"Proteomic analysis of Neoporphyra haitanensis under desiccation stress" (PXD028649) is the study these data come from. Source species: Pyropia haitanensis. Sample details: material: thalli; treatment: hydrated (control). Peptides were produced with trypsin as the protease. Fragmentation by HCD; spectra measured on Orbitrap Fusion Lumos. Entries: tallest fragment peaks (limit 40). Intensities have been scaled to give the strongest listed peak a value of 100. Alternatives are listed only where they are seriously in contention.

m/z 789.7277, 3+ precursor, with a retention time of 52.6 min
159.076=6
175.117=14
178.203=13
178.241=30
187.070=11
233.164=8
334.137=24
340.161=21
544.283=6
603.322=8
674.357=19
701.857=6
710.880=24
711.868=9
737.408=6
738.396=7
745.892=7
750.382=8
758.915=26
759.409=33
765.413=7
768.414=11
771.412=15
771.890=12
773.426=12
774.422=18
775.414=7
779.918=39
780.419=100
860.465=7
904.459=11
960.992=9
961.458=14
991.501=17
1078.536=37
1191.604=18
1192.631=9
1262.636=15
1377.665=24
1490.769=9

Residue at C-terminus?
Arginine (R)

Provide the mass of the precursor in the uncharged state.
The m/z less the proton mass (1.00728), all multiplied by 3, is 2366.161 Da.

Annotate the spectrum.
175.12: y1+; 603.32: y5+; 674.36: y6+; 773.43: y7+; 904.46: y8+; 991.50: y9+; 1078.54: y10+; 1191.60: y11+; 1262.64: y12+; 1377.67: y13+; 1490.77: y14+; 745.89: y14++; 960.99: y18++; 187.07: b2+; 334.14: b3+; 159.08: a2+

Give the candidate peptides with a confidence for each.
GEFLSNTQLDALSSMVAEGNKR
Assignment confidence: 99%

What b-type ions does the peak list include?
b2 and b3.

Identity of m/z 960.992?
The ion observed at m/z 960.992 is y18++. It represents the last 18 residues (SNTQLDALSSMVAEGNKR), charge 2+.